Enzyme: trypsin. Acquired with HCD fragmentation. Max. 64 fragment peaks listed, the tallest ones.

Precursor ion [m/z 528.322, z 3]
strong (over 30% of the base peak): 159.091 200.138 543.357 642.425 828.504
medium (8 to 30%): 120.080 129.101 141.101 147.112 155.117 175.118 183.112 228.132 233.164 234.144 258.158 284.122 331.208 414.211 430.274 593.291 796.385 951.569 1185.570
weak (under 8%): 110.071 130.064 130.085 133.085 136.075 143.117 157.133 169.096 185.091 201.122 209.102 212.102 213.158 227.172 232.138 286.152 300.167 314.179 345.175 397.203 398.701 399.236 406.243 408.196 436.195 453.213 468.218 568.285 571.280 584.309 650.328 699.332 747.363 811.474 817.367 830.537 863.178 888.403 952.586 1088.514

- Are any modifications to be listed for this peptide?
  No modifications to list.

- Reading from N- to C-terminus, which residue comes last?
  R, that is, arginine.

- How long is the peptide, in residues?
  Number of residues: 14.

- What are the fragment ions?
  {"imm. W": 159.09, "b2-H2O+": 169.10, "y1+": 175.12, "int. NL-CO": 200.14, "int. VL": 213.16, "int. NL": 228.13, "y2+": 232.14, "int. WV-CO": 258.16, "int. WV": 286.15, "int. LW": 300.17, "y3-NH3+": 314.18, "y3+": 331.21, "int. LWV": 399.24, "y7-NH3++": 406.24, "int. NLW": 414.21, "y4+": 430.27, "y5+": 543.36, "y6+": 642.43, "y7-NH3+": 811.47, "y7+": 828.50}

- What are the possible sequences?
  SVKGRNLWVLVVGR 99%

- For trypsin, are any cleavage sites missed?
  It contains 2, located after K3 and R5.